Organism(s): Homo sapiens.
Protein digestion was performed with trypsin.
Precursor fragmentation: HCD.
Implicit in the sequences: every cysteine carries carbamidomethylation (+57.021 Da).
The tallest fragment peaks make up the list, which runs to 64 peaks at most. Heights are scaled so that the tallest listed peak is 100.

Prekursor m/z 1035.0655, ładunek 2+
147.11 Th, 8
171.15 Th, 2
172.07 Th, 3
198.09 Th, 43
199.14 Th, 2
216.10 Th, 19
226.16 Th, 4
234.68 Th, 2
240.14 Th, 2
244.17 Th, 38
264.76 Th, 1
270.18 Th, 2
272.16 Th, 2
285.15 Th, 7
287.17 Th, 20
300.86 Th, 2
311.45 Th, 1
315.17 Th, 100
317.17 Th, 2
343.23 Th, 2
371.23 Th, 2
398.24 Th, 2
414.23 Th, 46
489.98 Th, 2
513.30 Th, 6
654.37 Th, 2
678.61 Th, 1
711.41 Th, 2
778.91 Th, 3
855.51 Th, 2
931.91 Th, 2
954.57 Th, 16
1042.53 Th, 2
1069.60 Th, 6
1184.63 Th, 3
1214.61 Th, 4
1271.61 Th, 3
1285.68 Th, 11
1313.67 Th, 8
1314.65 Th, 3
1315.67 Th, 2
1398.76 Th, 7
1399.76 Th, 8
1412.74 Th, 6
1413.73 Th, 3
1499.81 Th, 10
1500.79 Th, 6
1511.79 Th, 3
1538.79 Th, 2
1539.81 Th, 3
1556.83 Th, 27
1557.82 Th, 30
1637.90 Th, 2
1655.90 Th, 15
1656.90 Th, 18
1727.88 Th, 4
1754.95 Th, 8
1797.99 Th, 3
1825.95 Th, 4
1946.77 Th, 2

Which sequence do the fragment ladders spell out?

Precursor record: m/z 1035.0655 | charge 2+ | neutral mass 2068.116 Da.

y series | from C-terminus | start H2O + H+ (19.018):
y1 147.11: +128.09 = K
y2 244.17: +97.06 = P
y3 343.23: +99.06 = V
y 855.51: +512.28 = a stretch that the mass alone does not identify
y 954.57: +99.06 = V
y 1069.60: +115.03 = D
y 1184.63: +115.03 = D
y 1285.68: +101.05 = T
y 1398.76: +113.08 = L/I
y 1499.81: +101.05 = T
y 1556.83: +57.02 = G
y 1655.90: +99.07 = V
y 1754.95: +99.05 = V
Difference between MH+ and the last y ion: 314.17 = perhaps K + W (order unknown)

The b ions, taken from the N-terminus, build up from a proton (1.007):
b2 216.10: +215.09 = perhaps N + T, or Q + S (order unknown)
b3 315.17: +99.07 = V
b4 414.23: +99.06 = V
b5 513.30: +99.07 = V
b 1214.61: +701.31 = a stretch that the mass alone does not identify
b 1825.95: +611.34 = a stretch that the mass alone does not identify
Remaining mass between the last b ion and MH+ - H2O: 225.16 = perhaps K + P (order unknown)

From these steps alone: [215.09 Da]VVVGTLTDDV[512.28 Da]VPK. L is written for L/I.

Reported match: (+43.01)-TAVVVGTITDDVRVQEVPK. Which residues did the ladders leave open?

- (+43.01)-TA: calculated 215.091, observed 215.09
- RVQE: calculated 512.271, observed 512.28
Whole peptide: calculated 2068.116 Da, measured 2068.116.

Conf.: high, 99%
Matched peaks:
147.11 y_1
244.17 y_2
343.23 y_3
855.51 y_7
954.57 y_8
1069.60 y_9
1184.63 y_10
1285.68 y_11
1398.76 y_12
1499.81 y_13
1556.83 y_14
778.91 y_14++
1655.90 y_15
1754.95 y_16
216.10 b_2
315.17 b_3
414.23 b_4
513.30 b_5
1214.61 b_12
1825.95 b_17
226.16 y_2-H2O
1538.79 y_14-H2O
1539.81 y_14-NH3
1637.90 y_15-H2O
198.09 b_2-H2O
287.17 a_3
171.15 int(VV-CO)
199.14 int(VV)
270.18 int(AVV)
272.16 int(GTI)
371.23 int(VGTI)
1399.76 y_12 isotope
1656.90 y_15 isotope